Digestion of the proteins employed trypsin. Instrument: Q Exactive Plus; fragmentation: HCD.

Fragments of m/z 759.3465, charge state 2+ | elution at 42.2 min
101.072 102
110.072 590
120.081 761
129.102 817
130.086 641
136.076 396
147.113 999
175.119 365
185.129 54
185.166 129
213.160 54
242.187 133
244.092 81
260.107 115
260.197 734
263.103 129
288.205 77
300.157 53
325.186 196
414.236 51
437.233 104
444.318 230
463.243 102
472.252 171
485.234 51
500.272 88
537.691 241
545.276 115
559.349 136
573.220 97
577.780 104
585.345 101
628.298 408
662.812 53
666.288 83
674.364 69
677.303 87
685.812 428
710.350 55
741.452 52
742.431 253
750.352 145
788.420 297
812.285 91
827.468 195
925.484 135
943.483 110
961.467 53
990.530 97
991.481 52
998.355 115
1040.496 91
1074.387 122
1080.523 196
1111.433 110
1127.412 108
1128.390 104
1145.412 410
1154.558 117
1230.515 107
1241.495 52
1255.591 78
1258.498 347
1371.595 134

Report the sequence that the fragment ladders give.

The 2+ precursor at m/z 759.3465 corresponds to a neutral mass of 1516.678 Da.

y series, reading in from the C-terminus, initial value water plus a proton (19.018):
y1 147.113: +128.095 = K
y2 260.197: +113.084 = L/I
y4 444.318: +184.121 = possibly A + L/I
y5 559.349: +115.031 = D
y6 674.364: +115.015 = D
y7 788.420: +114.056 = N
y8 925.484: +137.064 = H
y9 1040.496: +115.012 = possibly D
y10 1154.558: +114.062 = N
y11 1255.591: +101.033 = T
What remains between the final y ion and the whole peptide (MH+)? 262.09 = possibly D + F, or M + M

The b ions, taken from the N-terminus, build up from a proton (1.007):
b2 263.103: +262.096 = possibly D + F, or M + M
b(n) 1074.387: +811.284 = residues left unassigned
b(n) 1145.412: +71.025 = A
b(n) 1258.498: +113.086 = L/I
b(n) 1371.595: +113.097 = L/I
Going from the last b ion to the whole peptide (MH+ minus water): 128.08 = K

Reading, N- to C-terminus: [gap 262.096]TN[gap 115.012]HNDDALLK (unresolved stretches are given as masses). L is written for L/I.

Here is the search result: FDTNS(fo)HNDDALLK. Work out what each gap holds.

262.096: FD, 262.095 by calculation
115.012: S(fo), 115.027 by calculation
The whole peptide comes to 1516.679 Da, against 1516.678 measured.

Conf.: high
Fragment annotation:
m/z 147.113: y1 +K
m/z 260.197: y2 +L
m/z 444.318: y4 +AL
m/z 559.349: y5 +D
m/z 674.364: y6 +D
m/z 788.420: y7 +N
m/z 925.484: y8 +H
m/z 463.243: y8^2
m/z 1040.496: y9 +S(fo)
m/z 1154.558: y10 +N
m/z 577.780: y10^2
m/z 1255.591: y11 +T
m/z 628.298: y11^2
m/z 685.812: y12^2 +D
m/z 263.103: b2 +FD
m/z 1074.387: b9
m/z 537.691: b9^2
m/z 1145.412: b10 +A
m/z 573.220: b10^2
m/z 1258.498: b11 +L
m/z 1371.595: b12 +L
m/z 129.102: y1-H2O
m/z 130.086: y1-NH3
m/z 242.187: y2-H2O
m/z 677.303: y12-NH3^2
m/z 1127.412: b10-H2O
m/z 1128.390: b10-NH3
m/z 1241.495: b11-NH3
m/z 750.352: prec-H2O^2
m/z 185.129: internal-AL
m/z 300.157: internal-DAL
m/z 110.072: H immonium
m/z 120.081: F immonium